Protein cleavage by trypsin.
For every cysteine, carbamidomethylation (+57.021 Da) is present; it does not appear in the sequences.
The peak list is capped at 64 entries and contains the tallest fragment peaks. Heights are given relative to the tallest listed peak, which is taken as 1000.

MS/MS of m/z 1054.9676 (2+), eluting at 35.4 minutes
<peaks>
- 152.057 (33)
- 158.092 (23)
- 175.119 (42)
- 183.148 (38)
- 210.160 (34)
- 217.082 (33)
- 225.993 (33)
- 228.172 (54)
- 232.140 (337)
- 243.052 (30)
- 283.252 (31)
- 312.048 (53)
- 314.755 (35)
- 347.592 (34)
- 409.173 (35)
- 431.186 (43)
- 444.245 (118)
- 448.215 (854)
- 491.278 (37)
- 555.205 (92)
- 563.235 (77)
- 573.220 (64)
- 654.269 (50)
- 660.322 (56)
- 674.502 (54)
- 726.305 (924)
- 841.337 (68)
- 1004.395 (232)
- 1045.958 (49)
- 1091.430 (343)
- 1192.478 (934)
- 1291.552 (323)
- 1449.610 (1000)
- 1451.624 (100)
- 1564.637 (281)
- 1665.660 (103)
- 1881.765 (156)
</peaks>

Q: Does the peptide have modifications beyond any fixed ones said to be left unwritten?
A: The answer is no.

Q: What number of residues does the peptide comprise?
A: The peptide has 19 residues.

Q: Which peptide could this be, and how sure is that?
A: KVTDTDGTVTSYDYDSEGR
Match confidence: 0.99

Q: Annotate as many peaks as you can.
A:
158.092 → y1-NH3
175.119 → y1
210.160 → b2-H2O
217.082 → internal TD
228.172 → b2
232.140 → y2
431.186 → y4-NH3
444.245 → b4
448.215 → y4
563.235 → y5
660.322 → b6
726.305 → y6
841.337 → y7
1004.395 → y8
1045.958 → parent-H2O 2+
1091.430 → y9
1192.478 → y10
1291.552 → y11
1449.610 → y13
1564.637 → y14
1881.765 → y17

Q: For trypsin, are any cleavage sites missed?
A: Cleavage did not occur after K1; the total is 1.

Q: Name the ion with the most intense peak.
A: For m/z 1449.610, the assignment is y13: the last 13 residues (GTVTSYDYDSEGR), charge 1+.